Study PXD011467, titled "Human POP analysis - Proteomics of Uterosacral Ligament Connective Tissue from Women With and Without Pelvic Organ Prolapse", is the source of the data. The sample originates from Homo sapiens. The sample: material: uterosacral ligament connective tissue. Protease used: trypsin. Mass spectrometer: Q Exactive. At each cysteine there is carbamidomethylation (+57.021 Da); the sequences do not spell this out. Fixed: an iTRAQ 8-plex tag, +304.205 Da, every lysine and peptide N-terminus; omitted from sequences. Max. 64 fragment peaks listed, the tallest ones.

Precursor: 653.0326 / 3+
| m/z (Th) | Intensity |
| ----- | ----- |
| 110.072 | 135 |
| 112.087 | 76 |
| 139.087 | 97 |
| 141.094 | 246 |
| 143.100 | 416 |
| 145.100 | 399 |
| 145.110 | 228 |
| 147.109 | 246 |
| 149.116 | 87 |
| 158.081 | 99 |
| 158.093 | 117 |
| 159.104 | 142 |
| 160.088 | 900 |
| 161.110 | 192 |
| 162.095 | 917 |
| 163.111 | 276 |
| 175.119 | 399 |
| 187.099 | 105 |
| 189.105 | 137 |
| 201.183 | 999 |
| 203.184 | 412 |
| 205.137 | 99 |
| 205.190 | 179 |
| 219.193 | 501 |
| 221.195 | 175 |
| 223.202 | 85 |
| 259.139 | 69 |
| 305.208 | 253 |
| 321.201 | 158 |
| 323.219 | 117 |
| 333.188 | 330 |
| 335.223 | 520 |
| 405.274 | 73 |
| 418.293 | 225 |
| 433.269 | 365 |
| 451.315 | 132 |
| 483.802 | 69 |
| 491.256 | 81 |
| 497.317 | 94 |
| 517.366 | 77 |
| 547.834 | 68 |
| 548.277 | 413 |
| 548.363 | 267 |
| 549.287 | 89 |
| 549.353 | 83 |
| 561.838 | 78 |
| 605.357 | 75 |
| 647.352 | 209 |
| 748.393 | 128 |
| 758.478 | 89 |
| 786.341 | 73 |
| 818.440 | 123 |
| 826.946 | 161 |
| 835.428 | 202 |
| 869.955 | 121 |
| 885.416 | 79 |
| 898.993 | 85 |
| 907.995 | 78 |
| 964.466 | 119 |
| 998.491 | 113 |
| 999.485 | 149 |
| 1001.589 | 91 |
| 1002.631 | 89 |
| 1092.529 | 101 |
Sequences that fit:
1. QKQESTVGGGTTR - 99%
Modifications: only the fixed ones
Elemental formula: C67[13C]14H141N25[15N]2O28
Theoretical neutral mass: 1956.0850 Da
Intensity explained: 20%
Cleavages seen: 9 of 12
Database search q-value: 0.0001
Protein match: Collagen alpha-1(XIV) chain (COL14A1, Q05707)
Location: 959-971
Protein's organism: Homo sapiens
Peak identities: 112.087 (immonium R-NH3), 158.093 (y1-NH3), 175.119 (y1), 259.139 (y2-NH3), 405.274 (a1), 433.269 (b1), 491.256 (y5), 497.317 (b3++), 548.277 (y6), 561.838 (b4++), 605.357 (b5++), 647.352 (y7), 748.393 (y8), 835.428 (y9), 964.466 (y10), 1092.529 (y11)